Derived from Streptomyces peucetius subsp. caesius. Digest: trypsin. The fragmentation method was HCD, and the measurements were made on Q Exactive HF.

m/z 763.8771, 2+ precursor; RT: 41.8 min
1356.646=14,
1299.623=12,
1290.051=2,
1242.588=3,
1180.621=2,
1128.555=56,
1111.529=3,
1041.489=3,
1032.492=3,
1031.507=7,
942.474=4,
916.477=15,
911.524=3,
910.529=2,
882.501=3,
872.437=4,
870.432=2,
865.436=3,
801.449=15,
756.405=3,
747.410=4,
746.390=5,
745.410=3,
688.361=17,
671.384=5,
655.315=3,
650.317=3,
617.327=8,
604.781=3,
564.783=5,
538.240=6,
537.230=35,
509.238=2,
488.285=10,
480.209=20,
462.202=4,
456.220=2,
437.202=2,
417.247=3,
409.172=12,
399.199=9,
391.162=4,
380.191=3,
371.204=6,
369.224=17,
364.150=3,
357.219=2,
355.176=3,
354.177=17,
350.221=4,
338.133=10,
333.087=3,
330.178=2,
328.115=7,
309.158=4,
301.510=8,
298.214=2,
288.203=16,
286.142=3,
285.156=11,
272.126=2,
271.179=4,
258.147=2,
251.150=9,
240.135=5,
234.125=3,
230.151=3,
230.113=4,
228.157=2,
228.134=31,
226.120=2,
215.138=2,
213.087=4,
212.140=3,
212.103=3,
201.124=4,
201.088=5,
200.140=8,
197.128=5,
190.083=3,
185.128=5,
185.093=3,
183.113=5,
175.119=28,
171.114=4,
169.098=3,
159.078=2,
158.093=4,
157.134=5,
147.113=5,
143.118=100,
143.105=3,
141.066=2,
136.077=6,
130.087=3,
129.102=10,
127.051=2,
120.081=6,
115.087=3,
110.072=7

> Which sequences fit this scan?
[Carbamidomethyl]-LGGNPDDLAEAELR (0.85)

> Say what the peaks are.
175.119 y1 | 288.203 y2 | 417.247 y3 | 488.285 y4 | 617.327 y5 | 688.361 y6 | 801.449 y7 | 916.477 y8 | 1031.507 y9 | 1128.555 y10 | 564.783 y10 2+ | 1242.588 y11 | 1299.623 y12 | 650.317 y12 2+ | 1356.646 y13 | 171.114 b1 | 228.134 b2 | 285.156 b3 | 399.199 b4 | 158.093 y1-NH3 | 271.179 y2-NH3 | 1111.529 y10-NH3 | 143.118 a1 | 200.140 a2 | 371.204 a4 | 157.134 int(LA-CO) | 185.093 int(PD-CO) | 185.128 int(LA) | 201.088 int(AE) | 212.103 int(NP) | 213.087 int(PD) | 272.126 int(AEA) | 328.115 int(PDD)